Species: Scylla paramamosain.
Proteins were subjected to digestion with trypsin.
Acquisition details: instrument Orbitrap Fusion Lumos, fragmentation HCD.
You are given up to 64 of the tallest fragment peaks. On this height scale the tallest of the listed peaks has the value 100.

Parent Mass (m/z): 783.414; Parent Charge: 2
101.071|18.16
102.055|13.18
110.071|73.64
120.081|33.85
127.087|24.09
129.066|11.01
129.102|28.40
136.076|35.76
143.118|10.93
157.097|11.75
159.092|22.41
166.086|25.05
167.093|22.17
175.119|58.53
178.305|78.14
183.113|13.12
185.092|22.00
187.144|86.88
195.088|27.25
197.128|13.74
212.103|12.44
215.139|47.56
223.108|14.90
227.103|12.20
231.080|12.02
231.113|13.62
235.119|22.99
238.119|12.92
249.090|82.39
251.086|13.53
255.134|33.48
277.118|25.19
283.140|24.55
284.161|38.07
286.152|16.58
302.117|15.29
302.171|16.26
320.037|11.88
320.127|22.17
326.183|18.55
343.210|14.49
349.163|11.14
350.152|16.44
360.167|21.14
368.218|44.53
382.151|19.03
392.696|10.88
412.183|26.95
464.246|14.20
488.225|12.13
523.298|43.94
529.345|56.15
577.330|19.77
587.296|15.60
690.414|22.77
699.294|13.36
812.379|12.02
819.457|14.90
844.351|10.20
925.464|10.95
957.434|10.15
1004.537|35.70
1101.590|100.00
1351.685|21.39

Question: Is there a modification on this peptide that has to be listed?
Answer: Nope.

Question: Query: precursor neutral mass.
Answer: With 1.00728 as the proton mass, (m/z − 1.00728) × 2 = 1564.813 Da.

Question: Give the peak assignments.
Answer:
175.12: y1
464.25: y4
577.33: y5
690.41: y6
819.46: y7
1004.54: y9
1101.59: y10
1351.69: y12
215.14: b2
302.17: b3
197.13: b2-H2O
284.16: b3-H2O
187.14: a2
283.14: internal PGQ
412.18: internal PGQE
101.07: imm(Q)
102.06: imm(E)
136.08: imm(Y)

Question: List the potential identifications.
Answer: TLSYPGQEILTTSR - 99%

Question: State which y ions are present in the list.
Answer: y1, y4, y5, y6, y7, y9, y10 and y12.

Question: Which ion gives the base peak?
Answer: The peak at m/z 1101.590 is assigned to y10, which represents the last 10 residues (PGQEILTTSR), charge 1+.